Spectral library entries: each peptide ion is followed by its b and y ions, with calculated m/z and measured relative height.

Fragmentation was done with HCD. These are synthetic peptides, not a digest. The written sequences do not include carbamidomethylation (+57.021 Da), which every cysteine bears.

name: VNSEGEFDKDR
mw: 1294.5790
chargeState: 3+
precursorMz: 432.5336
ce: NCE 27
Mz: [175.119,214.119,290.146,340.672,405.193,418.241,433.704,498.225,533.268,541.741,598.763,680.336,809.379,866.400,995.443]
height: [20,15,5,9,2,13,43,15,16,100,77,23,5,37,8]
label: ["y1","b2","y2","y5^2+","y6^2+","y3","y7^2+","y8^2+","y4","y9^2+","y10^2+","y5","y6","y7","y8"]

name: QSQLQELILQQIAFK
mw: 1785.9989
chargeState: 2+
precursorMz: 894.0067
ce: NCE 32
Mz: [147.113,216.098,294.181,344.156,365.218,457.241,478.302,585.299,606.361,714.342,734.420,827.426,847.504,940.510,960.588,1053.594,1073.672,1181.652,1202.714,1309.711,1330.773,1443.857,1571.916]
height: [34,42,58,84,84,36,44,10,42,10,51,10,100,9,62,4,49,1,53,1,42,19,3]
label: ["y1","b2","y2","b3","y3","b4","y4","b5","y5","b6","y6","b7","y7","b8","y8","b9","y9","b10","y10","b11","y11","y12","y13"]

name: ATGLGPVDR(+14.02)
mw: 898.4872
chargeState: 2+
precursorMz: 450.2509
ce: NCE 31
Mz: [173.092,189.135,230.114,250.645,279.156,304.162,335.698,343.198,400.219,403.230,500.283,557.304,670.388,727.410,828.457]
height: [15,16,9,13,10,4,2,1,1,4,39,100,11,51,2]
label: ["b2","y1","b3","y4^2+","y5^2+","y2","y6^2+","b4","b5","y3","y4","y5","y6","y7","y8"]

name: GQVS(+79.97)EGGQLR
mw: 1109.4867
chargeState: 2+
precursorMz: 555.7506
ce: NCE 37
Mz: [175.119,186.087,285.156,288.203,416.262,473.283,530.305,659.347,826.345]
height: [39,92,4,11,6,16,100,23,7]
label: ["y1","b2","b3","y2","y3","y4","y5","y6","y7"]

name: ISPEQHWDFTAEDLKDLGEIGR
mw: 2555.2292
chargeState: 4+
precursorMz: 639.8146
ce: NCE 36
Mz: [175.119,201.123,232.140,345.224,444.251,474.267,500.793,531.289,558.306,622.828,644.373,658.346,667.994,708.870,759.400,782.404,786.045,815.056,839.918,887.495,932.957,1000.579,1001.487,1115.605,1244.648,1315.685,1416.733,1678.828]
height: [13,41,9,20,21,6,16,53,7,7,67,12,5,11,100,8,7,3,10,33,11,10,7,13,8,8,4,3]
label: ["y1","b2","y2","y3","y8^2+","y4","y9^2+","y5","y10^2+","y11^2+","y6","y12^2+","y17^3+","y13^2+","y7","y14^2+","y20^3+","y21^3+","y15^2+","y8","y16^2+","y9","y17^2+","y10","y11","y12","y13","y15"]

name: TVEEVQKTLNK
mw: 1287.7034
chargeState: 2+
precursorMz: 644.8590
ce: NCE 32
Mz: [147.113,201.123,261.156,330.166,374.240,415.758,458.243,459.209,475.287,480.280,544.801,558.277,594.335,603.382,731.441,814.430,830.509,915.478,959.552,1028.562,1088.595,1142.605]
height: [20,85,28,25,10,3,1,29,23,8,61,6,19,25,34,6,41,8,39,6,100,6]
label: ["y1","b2","y2","b3","y3","y7^2+","b8^2+","b4","y4","y8^2+","y9^2+","b5","y10^2+","y5","y6","b7","y7","b8","y8","b9","y9","b10"]

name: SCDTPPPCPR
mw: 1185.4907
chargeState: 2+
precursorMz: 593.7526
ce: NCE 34
Mz: [175.119,248.070,272.172,313.658,362.184,363.097,464.145,529.255,626.308,723.361,824.408,939.435]
height: [1,25,6,15,21,16,8,16,39,100,18,23]
label: ["y1","b2","y2","y5^2+","y6^2+","b3","b4","y4","y5","y6","y7","y8"]

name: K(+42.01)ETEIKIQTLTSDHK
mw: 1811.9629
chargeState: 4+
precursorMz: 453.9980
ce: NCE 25
Mz: [147.113,243.619,284.172,294.143,300.155,338.194,350.685,371.877,399.199,401.203,428.582,442.758,443.254,486.231,505.279,506.787,521.780,530.246,556.293,557.311,585.828,587.278,613.853,642.370,643.330,700.362,771.425,801.410,884.509,1113.615]
height: [3,2,18,17,13,3,1,5,5,6,8,4,13,34,5,16,3,14,3,40,4,100,3,4,20,7,1,2,2,2]
label: ["y1","y4^2+","y2","y5^2+","b2","b8^3+","y6^2+","b9^3+","y3","b3","y11^3+","b7^2+","b11^3+","y4","y13^3+","b8^2+","y9^2+","b4","b14^3+","b9^2+","y10^2+","y5","b10^2+","y11^2+","b5","y6","b6","y7","b7","b9"]

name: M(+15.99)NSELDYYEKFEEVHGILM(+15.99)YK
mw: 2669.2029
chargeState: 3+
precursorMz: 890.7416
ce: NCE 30
Mz: [147.113,262.086,310.176,349.118,439.234,457.212,478.160,488.768,570.296,591.244,691.345,706.271,740.401,755.392,819.913,877.460,901.445,976.528,982.977,1040.490,1097.032,1105.571,1161.554,1205.070,1234.614,1262.556,1381.682]
height: [19,100,27,31,42,8,23,8,27,4,8,15,65,8,8,38,23,8,31,31,19,8,8,19,12,19,8]
label: ["y1","b2","y2","b3","y7^2+","y3","b4","y8^2+","y4","b5","y11^2+","b6","y6","y12^2+","y13^2+","y7","y14^2+","y8","y15^2+","y16^2+","y17^2+","y9","y18^2+","y19^2+","y10","b20^2+","y11"]

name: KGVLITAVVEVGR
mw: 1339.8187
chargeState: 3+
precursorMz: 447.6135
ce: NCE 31
Mz: [175.119,232.140,280.164,285.192,331.209,398.276,460.251,511.360,559.320,612.408,658.388,683.445,729.425,782.513,830.473,881.582]
height: [21,17,4,5,48,19,92,20,100,14,28,57,9,33,4,5]
label: ["y1","y2","y5^2+","b3","y3","b4","y4","b5","y5","b6","y6","b7","y7","b8","y8","b9"]

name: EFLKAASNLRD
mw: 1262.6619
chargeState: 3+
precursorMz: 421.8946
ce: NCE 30
Mz: [134.045,202.119,259.140,277.118,290.146,403.230,437.741,494.283,517.273,567.817,604.305,675.342,746.379,874.474]
height: [13,4,3,5,37,82,56,26,79,5,100,37,81,5]
label: ["y1","y3^2+","y4^2+","b2","y2","y3","y8^2+","y9^2+","y4","y10^2+","y5","y6","y7","y8"]

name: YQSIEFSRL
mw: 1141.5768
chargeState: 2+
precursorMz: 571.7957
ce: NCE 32
Mz: [132.102,288.203,292.129,375.235,379.161,522.303,651.346,764.430,851.462,979.521]
height: [2,1,22,4,6,15,28,16,100,5]
label: ["y1","y2","b2","y3","b3","y4","y5","y6","y7","y8"]